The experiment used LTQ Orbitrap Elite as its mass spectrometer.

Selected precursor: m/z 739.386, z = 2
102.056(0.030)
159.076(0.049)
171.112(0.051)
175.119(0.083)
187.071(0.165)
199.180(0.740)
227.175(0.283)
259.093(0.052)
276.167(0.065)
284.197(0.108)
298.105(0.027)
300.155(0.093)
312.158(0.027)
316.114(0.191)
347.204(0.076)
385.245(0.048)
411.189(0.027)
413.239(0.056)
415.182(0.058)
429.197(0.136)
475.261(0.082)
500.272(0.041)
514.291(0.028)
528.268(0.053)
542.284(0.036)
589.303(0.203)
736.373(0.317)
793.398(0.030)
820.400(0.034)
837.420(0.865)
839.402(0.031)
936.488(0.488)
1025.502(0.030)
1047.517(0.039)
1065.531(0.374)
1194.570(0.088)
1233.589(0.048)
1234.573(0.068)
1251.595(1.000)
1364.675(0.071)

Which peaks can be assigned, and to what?
m/z 175.119: y1 +R
m/z 276.167: y2 +T
m/z 347.204: y3 +A
m/z 475.261: y4 +Q
m/z 589.303: y5 +N
m/z 736.373: y6 +F
m/z 837.420: y7 +T
m/z 936.488: y8 +V
m/z 1065.531: y9 +E
m/z 1194.570: y10 +Q[Deamidated]
m/z 1251.595: y11 +G
m/z 1364.675: y12 +L
m/z 227.175: b2 +IL
m/z 284.197: b3 +G
m/z 413.239: b4 +Q[Deamidated]
m/z 542.284: b5 +E
m/z 820.400: y7-NH3
m/z 1047.517: y9-H2O
m/z 1233.589: y11-H2O
m/z 1234.573: y11-NH3
m/z 199.180: a2
m/z 385.245: a4
m/z 514.291: a5
m/z 159.076: int GQ[Deamidated]-CO
m/z 171.112: int LG
m/z 187.071: int GQ[Deamidated]
m/z 259.093: int Q[Deamidated]E
m/z 298.105: int GQ[Deamidated]E-H2O
m/z 300.155: int LGQ[Deamidated]
m/z 316.114: int GQ[Deamidated]E
m/z 415.182: int GQ[Deamidated]EV
m/z 429.197: int LGQ[Deamidated]E
m/z 102.056: imm. E

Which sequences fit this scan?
{"ILGQ[Deamidated]EVTFNQATR": "firm"}

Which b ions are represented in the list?
b2, b3, b4 and b5.

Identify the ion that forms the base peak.
Assignment for m/z 1251.595: y11, i.e. the last 11 residues (GQEVTFNQATR), charge 1+.